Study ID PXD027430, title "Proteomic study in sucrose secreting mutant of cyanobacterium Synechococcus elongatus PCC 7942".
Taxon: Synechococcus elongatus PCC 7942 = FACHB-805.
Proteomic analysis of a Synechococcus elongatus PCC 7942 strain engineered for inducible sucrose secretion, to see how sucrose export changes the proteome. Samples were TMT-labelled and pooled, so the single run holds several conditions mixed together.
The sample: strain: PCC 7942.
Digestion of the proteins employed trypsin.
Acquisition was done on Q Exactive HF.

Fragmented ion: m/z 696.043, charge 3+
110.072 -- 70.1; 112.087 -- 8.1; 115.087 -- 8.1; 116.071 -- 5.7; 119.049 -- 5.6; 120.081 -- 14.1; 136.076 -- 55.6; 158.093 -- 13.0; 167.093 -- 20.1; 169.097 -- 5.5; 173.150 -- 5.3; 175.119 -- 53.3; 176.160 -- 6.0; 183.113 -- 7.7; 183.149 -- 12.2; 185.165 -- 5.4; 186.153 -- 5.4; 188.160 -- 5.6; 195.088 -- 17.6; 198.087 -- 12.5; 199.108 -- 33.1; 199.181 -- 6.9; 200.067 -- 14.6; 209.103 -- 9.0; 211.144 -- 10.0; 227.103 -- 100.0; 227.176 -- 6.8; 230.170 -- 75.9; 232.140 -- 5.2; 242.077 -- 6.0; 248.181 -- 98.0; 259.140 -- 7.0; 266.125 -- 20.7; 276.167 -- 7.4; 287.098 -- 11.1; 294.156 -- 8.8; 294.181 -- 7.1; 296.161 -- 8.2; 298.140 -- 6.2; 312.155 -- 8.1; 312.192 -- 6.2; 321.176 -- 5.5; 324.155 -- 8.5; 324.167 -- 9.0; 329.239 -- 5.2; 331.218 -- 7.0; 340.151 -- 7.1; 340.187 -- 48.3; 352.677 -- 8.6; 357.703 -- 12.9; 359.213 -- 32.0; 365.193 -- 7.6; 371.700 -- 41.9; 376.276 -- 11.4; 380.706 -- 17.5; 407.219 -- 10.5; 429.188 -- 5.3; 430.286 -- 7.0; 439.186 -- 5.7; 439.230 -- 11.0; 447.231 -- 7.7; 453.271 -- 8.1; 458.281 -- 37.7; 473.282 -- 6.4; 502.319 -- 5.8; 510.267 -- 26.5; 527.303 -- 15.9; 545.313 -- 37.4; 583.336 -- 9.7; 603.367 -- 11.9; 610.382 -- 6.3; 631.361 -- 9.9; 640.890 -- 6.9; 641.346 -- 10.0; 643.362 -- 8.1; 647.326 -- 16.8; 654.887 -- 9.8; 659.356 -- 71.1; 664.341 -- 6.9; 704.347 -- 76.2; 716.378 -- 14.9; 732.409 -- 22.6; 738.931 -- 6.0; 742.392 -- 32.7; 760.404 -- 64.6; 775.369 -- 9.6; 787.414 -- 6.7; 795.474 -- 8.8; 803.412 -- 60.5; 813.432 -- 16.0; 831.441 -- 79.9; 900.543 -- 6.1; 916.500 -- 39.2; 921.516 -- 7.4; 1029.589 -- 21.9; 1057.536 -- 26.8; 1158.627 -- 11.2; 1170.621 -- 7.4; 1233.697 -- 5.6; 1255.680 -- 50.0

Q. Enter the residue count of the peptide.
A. 17 residues.

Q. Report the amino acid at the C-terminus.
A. R = arginine.

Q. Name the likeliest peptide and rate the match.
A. [+229.1629]-EVSNTAPELLVGHAYTR
ID confidence: almost certain

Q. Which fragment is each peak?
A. 175.119 is y1 +R; 276.167 is y2 +T; 439.230 is y3 +Y; 510.267 is y4 +A; 647.326 is y5 +H; 324.167 is y5^2; 704.347 is y6 +G; 352.677 is y6^2; 803.412 is y7 +V; 916.500 is y8 +L; 1029.589 is y9 +L; 1158.627 is y10 +E; 1255.680 is y11 +P; 359.213 is b1 +[+229.1629]-E; 458.281 is b2 +V; 545.313 is b3 +S; 659.356 is b4 +N; 760.404 is b5 +T; 831.441 is b6 +A; 1057.536 is b8 +PE; 1170.621 is b9 +L; 158.093 is y1-NH3; 259.140 is y2-NH3; 527.303 is b3-H2O; 641.346 is b4-H2O; 742.392 is b5-H2O; 813.432 is b6-H2O; 331.218 is a1; 430.286 is a2; 631.361 is a4; 732.409 is a5; 167.093 is internal GH-CO; 169.097 is internal AP; 195.088 is internal GH; 199.108 is internal PE-CO; 199.181 is internal LL-CO; 209.103 is internal HA; 227.103 is internal PE; 227.176 is internal LL; 266.125 is internal GHA; 294.156 is internal VGH; 298.140 is internal APE; 340.187 is internal PEL; 365.193 is internal VGHA; 429.188 is internal GHAY; 453.271 is internal PELL; 110.072 is immonium H; 112.087 is immonium R-NH3; 136.076 is immonium Y; 230.170 is whole tag

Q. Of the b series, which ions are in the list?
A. b1, b2, b3, b4, b5, b6, b8 and b9.

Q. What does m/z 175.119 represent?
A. mz=175.119; ion=y1; description=the last residue (R), charge 1+

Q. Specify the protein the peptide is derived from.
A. heme oxygenase (biliverdin-producing) (Synpcc7942_1858, Q9Z3G6), residues 111 to 127.